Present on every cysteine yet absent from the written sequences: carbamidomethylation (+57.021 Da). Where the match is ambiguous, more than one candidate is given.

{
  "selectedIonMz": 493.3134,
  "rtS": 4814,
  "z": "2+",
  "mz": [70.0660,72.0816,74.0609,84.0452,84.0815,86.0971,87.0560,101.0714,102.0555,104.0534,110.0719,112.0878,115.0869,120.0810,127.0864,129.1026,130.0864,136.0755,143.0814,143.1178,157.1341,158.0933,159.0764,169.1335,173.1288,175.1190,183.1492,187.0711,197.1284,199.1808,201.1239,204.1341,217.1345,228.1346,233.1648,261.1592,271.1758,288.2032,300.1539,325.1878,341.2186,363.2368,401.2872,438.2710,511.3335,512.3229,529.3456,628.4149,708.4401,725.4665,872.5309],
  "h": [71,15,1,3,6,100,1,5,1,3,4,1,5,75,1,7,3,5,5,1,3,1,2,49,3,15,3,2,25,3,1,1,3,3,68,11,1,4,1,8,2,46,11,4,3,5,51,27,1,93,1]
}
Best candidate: LFPVQLLR
Estimated confidence: 0.99
Next best: none
Modified residues: none | Monoisotopic mass: 984.6120 Da | Cleavages seen: 7 of 7 | Protein match: FruA protein (fruA, Q1D7Q3) | Protein positions: 138-145 | Organism: Myxococcus xanthus | Precursor neutral mass: 984.612 Da | Stretches of unproven order: none
Peak annotations:
Imm-P: 70.07
Imm-V: 72.08
Imm-Q-NH3: 84.05
Imm-L/I: 86.10
Imm-Q: 101.07
Imm-R-NH3: 112.09
Imm-F: 120.08
y1-NH3: 158.09
internal PV-CO: 169.13
y1: 175.12
internal PV: 197.13
internal VQ: 228.13
a2: 233.16
b2: 261.16
y2-NH3: 271.18
y2: 288.20
internal PVQ: 325.19
internal VQL: 341.22
y6²⁺: 363.24
y3: 401.29
internal PVQL: 438.27
y4-H2O: 511.33
y4-NH3: 512.32
y4: 529.35
y5: 628.41
y6-NH3: 708.44
y6: 725.47
y7: 872.53

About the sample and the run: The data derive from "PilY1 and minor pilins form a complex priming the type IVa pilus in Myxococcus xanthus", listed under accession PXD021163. Origin (species): Myxococcus xanthus DK 1622. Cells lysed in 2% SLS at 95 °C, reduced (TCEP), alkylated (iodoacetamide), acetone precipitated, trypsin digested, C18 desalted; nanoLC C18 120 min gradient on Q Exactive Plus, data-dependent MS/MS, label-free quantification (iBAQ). The sample: strain: DK1622 derivative. The sample was digested using trypsin.